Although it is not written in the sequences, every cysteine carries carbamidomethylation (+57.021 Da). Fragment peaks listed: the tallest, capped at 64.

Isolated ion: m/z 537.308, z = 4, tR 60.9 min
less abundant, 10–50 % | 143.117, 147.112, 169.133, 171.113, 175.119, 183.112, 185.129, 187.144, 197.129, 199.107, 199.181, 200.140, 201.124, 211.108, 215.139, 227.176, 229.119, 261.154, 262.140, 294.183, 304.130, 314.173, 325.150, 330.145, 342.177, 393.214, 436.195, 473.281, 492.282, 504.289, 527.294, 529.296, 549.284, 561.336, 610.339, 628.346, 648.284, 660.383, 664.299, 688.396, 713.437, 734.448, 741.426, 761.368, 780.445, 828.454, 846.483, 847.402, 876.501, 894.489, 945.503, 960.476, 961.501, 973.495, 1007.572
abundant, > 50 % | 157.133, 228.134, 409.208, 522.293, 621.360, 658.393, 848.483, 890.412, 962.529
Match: LREQTLSPTIINGLHNIAR - 99%
Modifications: none
Elemental formula: C93H160N30O28
Calculated mass: 2145.2018 Da
Intensity explained: 16%
Backbone bonds with an ion: 10 of 18
Protein's organism: Bos taurus
Residues the ladder does not order: L1-Q4, P8-I10, G13-L14, N16-A18
Assigned peaks: y1 at 175.119, y4 at 473.281, y9++ at 504.289, b4 at 527.294, y5 at 610.339, b5 at 628.346, b6 at 741.426, y7 at 780.445, b7 at 828.454, y8 at 894.489, y9 at 1007.572

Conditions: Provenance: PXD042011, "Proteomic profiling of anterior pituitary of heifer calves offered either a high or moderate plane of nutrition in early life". The material is from Bos taurus. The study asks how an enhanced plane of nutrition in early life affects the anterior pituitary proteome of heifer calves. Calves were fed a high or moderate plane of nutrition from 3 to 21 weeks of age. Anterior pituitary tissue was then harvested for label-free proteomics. The sample: material: anterior pituitary; treatment: high plane of nutrition; time: 21 weeks of age. Enzyme: trypsin. These are HCD spectra acquired on Q Exactive HF.